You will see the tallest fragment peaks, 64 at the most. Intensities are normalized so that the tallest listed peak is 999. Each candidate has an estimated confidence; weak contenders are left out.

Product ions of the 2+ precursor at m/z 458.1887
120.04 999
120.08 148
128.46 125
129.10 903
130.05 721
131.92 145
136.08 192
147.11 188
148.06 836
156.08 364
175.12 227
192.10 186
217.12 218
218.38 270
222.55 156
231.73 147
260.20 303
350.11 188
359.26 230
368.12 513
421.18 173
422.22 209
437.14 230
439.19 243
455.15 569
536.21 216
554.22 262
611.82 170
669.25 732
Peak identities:
148.06 → y1 +E
368.12 → b3 +DDH
455.15 → b4 +S
554.22 → b5 +V
669.25 → b6 +D
130.05 → y1-H2O
350.11 → b3-H2O
437.14 → b4-H2O
536.21 → b5-H2O
439.19 → DHSV internal
Matches: {"DDHSVDVE": 0.99}
Chemical formula: C36H54N10O18
Theoretical neutral mass: 914.3618 Da
Error: +1.2 ppm
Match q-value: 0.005
Precursor neutral mass: 914.363 Da
Order not fixed by the main ion series: D1-H3

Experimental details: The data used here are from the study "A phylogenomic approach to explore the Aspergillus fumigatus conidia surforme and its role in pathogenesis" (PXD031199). Recorded for this sample: material: conidial surface peptides (trypsin shaving); medium: potato dextrose agar. Digested with trypsin. Measurements were performed with Q Exactive HF as the instrument.